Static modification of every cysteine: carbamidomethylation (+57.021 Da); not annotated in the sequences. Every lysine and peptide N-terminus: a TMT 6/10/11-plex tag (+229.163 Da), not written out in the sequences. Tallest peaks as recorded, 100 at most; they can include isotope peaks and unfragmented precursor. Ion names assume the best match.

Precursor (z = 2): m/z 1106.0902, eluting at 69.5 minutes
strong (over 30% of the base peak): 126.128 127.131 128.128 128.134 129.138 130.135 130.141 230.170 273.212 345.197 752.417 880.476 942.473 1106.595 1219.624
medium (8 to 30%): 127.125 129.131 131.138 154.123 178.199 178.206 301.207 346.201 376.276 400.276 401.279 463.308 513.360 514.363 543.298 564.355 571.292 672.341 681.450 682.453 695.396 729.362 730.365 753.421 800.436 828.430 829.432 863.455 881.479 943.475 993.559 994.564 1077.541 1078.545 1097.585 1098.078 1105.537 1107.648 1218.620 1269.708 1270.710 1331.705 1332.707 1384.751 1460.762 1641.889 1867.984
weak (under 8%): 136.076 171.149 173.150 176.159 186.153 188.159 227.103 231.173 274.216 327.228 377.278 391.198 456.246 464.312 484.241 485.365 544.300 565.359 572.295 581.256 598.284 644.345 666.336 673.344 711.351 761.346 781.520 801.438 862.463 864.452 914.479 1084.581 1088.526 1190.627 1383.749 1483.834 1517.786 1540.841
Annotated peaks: 376.276 is y1, 463.308 is y2, 564.355 is y3, 695.396 is y4, 752.417 is y5, 880.476 is y6, 993.559 is y7, 1269.708 is y9, 1383.749 is y10, 345.197 is b1, 571.292 is b3, 672.341 is b4, 729.362 is b5, 828.430 is b6, 942.473 is b7, 1218.620 is b9, 1331.705 is b10, 862.463 is y6-H2O, 863.455 is y6-NH3, 711.351 is b5-H2O, 543.298 is a3, 644.345 is a4, 800.436 is a6, 914.479 is a7, 1190.627 is a9, 1097.585 is parent-NH3 2+, 227.103 is int PE, 391.198 is int NYL, 484.241 is int PETGV, 598.284 is int PETGVN, 136.076 is Y immonium, 230.170 is whole tag, 126.128 is tag reporter, 127.125 is tag reporter, 127.131 is tag reporter, 128.128 is tag reporter, 128.134 is tag reporter, 129.131 is tag reporter, 129.138 is tag reporter, 130.135 is tag reporter, 130.141 is tag reporter, 131.138 is tag reporter, 231.173 is whole tag isotope, 346.201 is b1 isotope, 377.278 is y1 isotope, 464.312 is y2 isotope, 544.300 is a3 isotope, 565.359 is y3 isotope, 572.295 is b3 isotope, 673.344 is b4 isotope, 730.365 is b5 isotope, 753.421 is y5 isotope, 801.438 is a6 isotope, 829.432 is b6 isotope, 864.452 is y6-NH3 isotope, 881.479 is y6 isotope, 943.475 is b7 isotope, 994.564 is y7 isotope, 1098.078 is parent-NH3 2+ isotope, 1219.624 is b9 isotope, 1270.710 is y9 isotope
Putative IDs:
  DPETGVNYLIQGMTSK [99%]
PTMs: only the fixed ones
Formula: C91[13C]8H161N21[15N]2O31S
Theoretical neutral mass: 2210.1659 Da
Intensity explained: 72%
Backbone bonds with an ion: 13 of 15
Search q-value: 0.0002
From protein: Peroxisomal coenzyme A diphosphatase NUDT7 (Nudt7, Q99P30)
Position in protein: 179-194
Neutral mass: 2210.166 Da
Residues the ladder does not order: P2-E3, Y8-L9

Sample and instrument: The sample was taken from Mus musculus. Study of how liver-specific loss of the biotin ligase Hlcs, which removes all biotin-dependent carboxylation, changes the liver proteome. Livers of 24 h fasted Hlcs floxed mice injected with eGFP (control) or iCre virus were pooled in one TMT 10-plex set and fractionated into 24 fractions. Experimental condition: run type: fraction series; material: liver; genotype: Hlcs floxed; time: 24 h fasted; tmt mix: eGFP-injected control and iCre-injected Hlcs liver knockout; fraction: 10. Proteins were proteolysed with trypsin. Recorded with HCD fragmentation (instrument: Orbitrap Fusion Lumos).